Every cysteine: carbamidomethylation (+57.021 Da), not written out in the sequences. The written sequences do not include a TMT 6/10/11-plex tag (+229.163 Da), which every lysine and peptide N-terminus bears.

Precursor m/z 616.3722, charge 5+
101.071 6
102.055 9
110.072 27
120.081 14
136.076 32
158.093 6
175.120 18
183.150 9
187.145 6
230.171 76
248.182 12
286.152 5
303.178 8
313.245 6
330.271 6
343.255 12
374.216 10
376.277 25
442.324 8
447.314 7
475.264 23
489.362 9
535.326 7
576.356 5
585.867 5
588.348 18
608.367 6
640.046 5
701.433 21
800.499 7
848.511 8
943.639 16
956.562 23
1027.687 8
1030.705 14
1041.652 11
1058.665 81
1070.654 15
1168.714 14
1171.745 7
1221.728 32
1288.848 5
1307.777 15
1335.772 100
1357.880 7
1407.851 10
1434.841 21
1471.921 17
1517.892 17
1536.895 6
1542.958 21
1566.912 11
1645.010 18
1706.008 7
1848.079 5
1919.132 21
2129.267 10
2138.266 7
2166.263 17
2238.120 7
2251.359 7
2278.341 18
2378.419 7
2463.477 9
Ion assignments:
136.076 → imm(Y)
158.093 → y1-NH3
175.120 → y1
230.171 → tag ion
286.152 → y3-NH3
303.178 → y3
343.255 → b1
374.216 → y4
442.324 → b2
475.264 → y5
588.348 → y6
701.433 → y7
800.499 → y8
943.639 → b5
1058.665 → b6
1221.728 → b7
1307.777 → a8
1335.772 → b8
1357.880 → y11
1407.851 → b21-H2O²⁺
1434.841 → b9
1471.921 → y12
1542.958 → y13
2278.341 → b15
Best candidate: IVSGKDYNVTANSKLVIITAGAR - very high, 99%
Molecular formula: C129[13C]12H240N33[15N]3O39 | Precursor error: +0.9 ppm | Intensity explained: 58% | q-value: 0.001 | Source protein: L-lactate dehydrogenase A chain (LDHA, P00338) | Location: 77-99 | Neutral mass: 3076.825 Da | Order not shown by the fragments: S3-K5, S13-L15, G21-A22

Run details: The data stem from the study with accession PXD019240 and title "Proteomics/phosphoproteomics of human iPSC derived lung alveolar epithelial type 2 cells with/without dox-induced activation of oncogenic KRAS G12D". The sample is from Homo sapiens. Enzymatic digestion was performed using trypsin. The instrument was Q Exactive HF-X. Peaks come from MaxQuant's processed lists, in which most multiply charged fragments are given as 1+.